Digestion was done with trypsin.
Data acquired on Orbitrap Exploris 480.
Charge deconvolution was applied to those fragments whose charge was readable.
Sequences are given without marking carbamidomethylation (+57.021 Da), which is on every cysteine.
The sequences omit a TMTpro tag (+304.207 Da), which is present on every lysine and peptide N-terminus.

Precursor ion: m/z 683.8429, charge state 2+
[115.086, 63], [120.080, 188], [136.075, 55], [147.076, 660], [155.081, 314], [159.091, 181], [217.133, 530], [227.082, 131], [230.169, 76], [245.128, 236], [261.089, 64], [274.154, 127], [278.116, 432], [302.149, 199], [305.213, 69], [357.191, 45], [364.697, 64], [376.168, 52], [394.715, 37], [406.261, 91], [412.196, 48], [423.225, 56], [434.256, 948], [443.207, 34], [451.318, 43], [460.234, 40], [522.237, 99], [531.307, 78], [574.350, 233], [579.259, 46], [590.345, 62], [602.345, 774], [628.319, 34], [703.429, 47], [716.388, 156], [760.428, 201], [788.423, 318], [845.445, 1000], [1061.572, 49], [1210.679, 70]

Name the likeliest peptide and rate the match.
EPAWGPFMQ - secure, 99%

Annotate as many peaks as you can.
immonium F 120.080; y1 147.076; internal GP 155.081; immonium W 159.091; internal PF-28 217.133; internal PF 245.128; y2-17 261.089; y2 278.116; internal GPF 302.149; cleaved tag 305.213; internal PFM 376.168; a1 406.261; internal PAWG 412.196; b1 434.256; y4 522.237; b2 531.307; a3 574.350; y5 579.259; b3 602.345; a4 760.428; b4 788.423; b5 845.445

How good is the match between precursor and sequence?
Using the theoretical m/z of 683.8429, one obtains an error of 0.0 ppm.

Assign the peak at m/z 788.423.
Assignment for m/z 788.423: b4, i.e. the first 4 residues (EPAW), charge 1+.

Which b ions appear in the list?
b1, b2, b3, b4 and b5.

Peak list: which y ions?
y1, y2, y4 and y5.